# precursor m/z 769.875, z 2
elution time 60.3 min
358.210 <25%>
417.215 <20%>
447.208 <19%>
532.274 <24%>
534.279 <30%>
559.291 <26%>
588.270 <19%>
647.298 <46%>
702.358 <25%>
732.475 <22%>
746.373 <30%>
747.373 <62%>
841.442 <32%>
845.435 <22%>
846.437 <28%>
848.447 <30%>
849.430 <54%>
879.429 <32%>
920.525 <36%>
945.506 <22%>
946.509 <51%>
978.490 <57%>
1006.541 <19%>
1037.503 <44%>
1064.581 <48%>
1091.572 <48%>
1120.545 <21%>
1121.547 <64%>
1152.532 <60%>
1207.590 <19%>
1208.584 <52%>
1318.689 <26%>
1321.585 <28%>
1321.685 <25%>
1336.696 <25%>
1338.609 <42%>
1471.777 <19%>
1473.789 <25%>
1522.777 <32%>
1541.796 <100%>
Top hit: VTWDSTFC[Propionamide]AVNPK
Confidence in the match: confident
Runners-up: none
PTMs: propionamide on C8
Formula: C69H103N17O21S
Calculated monoisotopic mass: 1537.7235 Da
Matched intensity: 20%
Backbone bonds with an ion: 6 of 12
Protein's organism: Homo sapiens
Neutral mass: 1537.735 Da
Residues whose order the peaks leave open: V1-T2, S5-T6, C8-V10, N11-K13
Peak annotations:
358.210 <25%> "y3"
417.215 <20%> "unknown"
447.208 <19%> "unknown"
532.274 <24%> "unknown"
534.279 <30%> "unknown"
559.291 <26%> "unknown"
588.270 <19%> "unknown"
647.298 <46%> "unknown"
702.358 <25%> "y6"
732.475 <22%> "unknown"
746.373 <30%> "unknown"
747.373 <62%> "unknown"
841.442 <32%> "unknown"
845.435 <22%> "unknown"
846.437 <28%> "unknown"
848.447 <30%> "unknown"
849.430 <54%> "y7"
879.429 <32%> "unknown"
920.525 <36%> "unknown"
945.506 <22%> "unknown"
946.509 <51%> "unknown"
978.490 <57%> "unknown"
1006.541 <19%> "unknown"
1037.503 <44%> "y9"
1064.581 <48%> "unknown"
1091.572 <48%> "unknown"
1120.545 <21%> "unknown"
1121.547 <64%> "unknown"
1152.532 <60%> "y10"
1207.590 <19%> "unknown"
1208.584 <52%> "unknown"
1318.689 <26%> "unknown"
1321.585 <28%> "y11-NH3"
1321.685 <25%> "unknown"
1336.696 <25%> "unknown"
1338.609 <42%> "y11"
1471.777 <19%> "unknown"
1473.789 <25%> "unknown"
1522.777 <32%> "unknown"
1541.796 <100%> "unknown"

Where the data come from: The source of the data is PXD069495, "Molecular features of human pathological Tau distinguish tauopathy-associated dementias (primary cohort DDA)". The analysed material came from Homo sapiens. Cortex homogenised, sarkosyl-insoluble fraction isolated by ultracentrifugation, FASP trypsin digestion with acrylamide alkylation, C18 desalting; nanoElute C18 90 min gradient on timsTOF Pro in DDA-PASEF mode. Sample conditions: material: cerebral cortex; clinical group: chronic traumatic encephalopathy; extract: sarkosyl-insoluble fraction. Enzyme used for proteolysis: trypsin. Data were collected on timsTOF Pro.